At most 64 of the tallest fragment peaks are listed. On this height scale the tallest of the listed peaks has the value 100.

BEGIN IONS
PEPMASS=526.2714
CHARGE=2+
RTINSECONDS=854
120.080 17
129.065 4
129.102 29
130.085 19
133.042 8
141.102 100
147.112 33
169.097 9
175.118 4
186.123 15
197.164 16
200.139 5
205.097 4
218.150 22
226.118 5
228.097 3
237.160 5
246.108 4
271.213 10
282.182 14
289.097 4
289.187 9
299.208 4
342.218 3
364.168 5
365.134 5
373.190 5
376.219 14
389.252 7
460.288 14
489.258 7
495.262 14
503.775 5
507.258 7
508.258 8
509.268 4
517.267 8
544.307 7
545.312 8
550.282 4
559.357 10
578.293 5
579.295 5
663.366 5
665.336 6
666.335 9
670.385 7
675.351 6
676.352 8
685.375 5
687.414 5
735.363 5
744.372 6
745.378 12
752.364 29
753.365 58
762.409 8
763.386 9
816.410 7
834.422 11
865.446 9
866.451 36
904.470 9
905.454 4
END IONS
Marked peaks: 147.112: y1+, 389.252: y3+, 460.288: y4+, 559.357: y5+, 687.414: y6+, 904.470: y8+, 205.097: b2+, 365.134: b3+, 129.102: y1-H2O+, 130.085: y1-NH3+, 670.385: y6-NH3+, 517.267: parent-H2O++, 120.080: Imm-F, 133.042: Imm-C(cam)
Interpretation: FGC[Carbamidomethyl]QVAGK[Carbamidomethyl]K - medium, 75%; else something unlisted - very low, 25%
Observed mass: 1050.528 Da

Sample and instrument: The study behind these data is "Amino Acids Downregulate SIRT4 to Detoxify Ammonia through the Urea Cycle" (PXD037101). The sample was prepared from Mus musculus. Sample details: material: liver; extract: carbamyl-lysine peptide immunoenrichment. Digest: trypsin. Peptides were fragmented with HCD and the spectra were recorded on Orbitrap Fusion Lumos.